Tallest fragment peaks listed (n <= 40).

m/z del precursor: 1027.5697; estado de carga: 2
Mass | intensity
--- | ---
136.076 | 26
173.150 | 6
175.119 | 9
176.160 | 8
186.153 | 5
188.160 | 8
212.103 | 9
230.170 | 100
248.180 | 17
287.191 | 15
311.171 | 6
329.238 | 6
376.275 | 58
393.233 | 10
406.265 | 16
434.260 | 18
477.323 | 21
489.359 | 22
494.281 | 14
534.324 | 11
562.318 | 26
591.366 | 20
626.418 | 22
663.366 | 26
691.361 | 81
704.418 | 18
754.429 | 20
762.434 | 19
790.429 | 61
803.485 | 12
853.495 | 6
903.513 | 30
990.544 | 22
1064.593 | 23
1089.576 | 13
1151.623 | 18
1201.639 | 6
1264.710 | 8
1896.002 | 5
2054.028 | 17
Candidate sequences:
* (tmt)-GFQEVISPNVYNTK(tmt)	0.99
Mods: a TMT 6/10/11-plex tag on the N-terminus and a TMT 6/10/11-plex tag on K14
Formula: C88[13C]8H150N20[15N]2O27
Theoretical neutral mass: 2053.1250 Da
Bond coverage: 12 of 13
Measured neutral mass: 2053.125 Da
Order not fixed by the main ion series: P8-N9
Fragment ions: immonium Y 136.076, int PN 212.103, whole tag 230.170, b1 287.191, int PNV 311.171, y1 376.275, a2 406.265, b2 434.260, y2 477.323, a3 534.324, b3 562.318, y3 591.366, a4 663.366, b4 691.361, y4 754.429, a5 762.434, b5 790.429, y5 853.495, b6 903.513, b7 990.544, y7 1064.593, y8 1151.623, b9 1201.639, y9 1264.710

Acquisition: Recorded for this sample: organism: Eulimnogammarus cyaneus; material: whole body; mixed conditions: heat shock (24.6 °C, 24 h), control 6 °C before and after exposition, pooled reference. Proteins were proteolysed with trypsin. The experiment used Q Exactive as its mass spectrometer. These are deconvoluted peaks, so an ion of higher charge, the precursor included, can appear at its 1+ m/z.